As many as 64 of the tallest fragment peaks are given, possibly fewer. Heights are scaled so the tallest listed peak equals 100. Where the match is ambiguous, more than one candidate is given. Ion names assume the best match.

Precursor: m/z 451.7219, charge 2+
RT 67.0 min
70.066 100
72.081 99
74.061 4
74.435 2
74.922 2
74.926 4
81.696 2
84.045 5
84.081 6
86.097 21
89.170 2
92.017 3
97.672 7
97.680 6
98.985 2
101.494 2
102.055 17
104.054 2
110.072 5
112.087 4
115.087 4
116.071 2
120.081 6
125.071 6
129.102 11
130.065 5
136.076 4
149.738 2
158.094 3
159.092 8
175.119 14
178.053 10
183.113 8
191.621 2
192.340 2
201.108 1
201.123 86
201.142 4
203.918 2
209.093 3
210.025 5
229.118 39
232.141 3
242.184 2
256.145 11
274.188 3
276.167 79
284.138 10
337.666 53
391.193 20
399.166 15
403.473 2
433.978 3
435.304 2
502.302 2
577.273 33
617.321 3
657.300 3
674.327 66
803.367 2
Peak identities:
ion	m/z
immonium P	70.066
immonium V	72.081
immonium T	74.061
immonium E-H2O	84.045
immonium E	102.055
immonium R-NH3	112.087
y1-NH3+	158.094
immonium W	159.092
y1+	175.119
a2+	201.123
b2+	229.118
internal-PW-CO	256.145
y2+	276.167
internal-PW	284.138
y5++	337.666
y3+	391.193
internal-PWD	399.166
y4+	577.273
y5-NH3+	657.300
y5+	674.327
y6+	803.367
Match: VEPWDTR (0.99)
Mods: none; Elemental formula: C40H59N11O13; Theoretical neutral mass: 901.4294 Da; Error: -0.1 ppm; Backbone bonds with an ion: 6 of 6; Protein match: Uncharacterized protein (LtaPh_2830000, A0A640KL84); Location: 77-83; Protein's organism: Leishmania tarentolae; Order taken from the database: none

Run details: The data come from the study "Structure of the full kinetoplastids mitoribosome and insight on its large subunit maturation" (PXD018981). The study's record names Leishmania tarentolae and Trypanosoma cruzi cruzi. Cleaved with trypsin. Acquisition: HCD on Q Exactive.